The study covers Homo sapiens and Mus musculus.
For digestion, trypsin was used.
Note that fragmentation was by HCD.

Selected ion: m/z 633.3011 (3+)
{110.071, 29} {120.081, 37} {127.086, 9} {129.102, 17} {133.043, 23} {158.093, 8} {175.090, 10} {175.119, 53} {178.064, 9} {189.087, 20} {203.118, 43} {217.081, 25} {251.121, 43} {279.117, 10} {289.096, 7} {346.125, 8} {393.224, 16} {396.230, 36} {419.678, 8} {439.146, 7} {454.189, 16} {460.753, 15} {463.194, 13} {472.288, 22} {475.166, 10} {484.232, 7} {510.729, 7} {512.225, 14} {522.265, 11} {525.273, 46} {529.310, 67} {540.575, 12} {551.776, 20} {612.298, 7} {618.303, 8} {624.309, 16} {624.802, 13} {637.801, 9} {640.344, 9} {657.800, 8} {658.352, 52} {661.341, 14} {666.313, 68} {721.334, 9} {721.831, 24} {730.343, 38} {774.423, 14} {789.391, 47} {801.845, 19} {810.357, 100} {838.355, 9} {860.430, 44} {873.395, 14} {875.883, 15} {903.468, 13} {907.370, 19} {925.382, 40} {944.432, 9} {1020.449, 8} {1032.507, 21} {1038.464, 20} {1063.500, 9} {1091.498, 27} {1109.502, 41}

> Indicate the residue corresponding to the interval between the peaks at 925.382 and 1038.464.
A residue mass of 113.084, that of leucine or isoleucine (L/I), matches the observed gap of 113.082.

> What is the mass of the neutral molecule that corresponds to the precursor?
1896.881 Da [(m/z − 1.00728) × 3].

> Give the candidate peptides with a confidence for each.
C(cam)TLHPNDSLAMEGPLSR
Reliability: confident

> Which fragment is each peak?
175.119 is y1, 472.288 is y4, 529.310 is y5, 658.352 is y6, 789.391 is y7, 860.430 is y8, 512.225 is b4, 838.355 is b7, 419.678 is b7 2+, 925.382 is b8, 463.194 is b8 2+, 1038.464 is b9, 1109.502 is b10, 158.093 is y1-NH3, 640.344 is y6-H2O, 522.265 is y10-NH3 2+, 907.370 is b8-H2O, 454.189 is b8-H2O 2+, 1020.449 is b9-H2O, 510.729 is b9-H2O 2+, 1091.498 is b10-H2O, 810.357 is b15-NH3 2+, 133.043 is a1, 484.232 is a4, 110.071 is imm. H

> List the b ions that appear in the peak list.
b4, b7, b8, b9 and b10.

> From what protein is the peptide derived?
Lethal(2) giant larvae protein homolog 1 (LLGL1, Q15334, Homo sapiens), residues 636 to 652 (shared; other genes: 1).

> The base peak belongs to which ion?
The peak at m/z 810.357 is b15-NH3 2+: the first 15 residues (CTLHPNDSLAMEGPL), charge 2+ after loss of ammonia.

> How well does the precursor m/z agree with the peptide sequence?
Computed m/z 633.3013, giving -0.4 ppm error.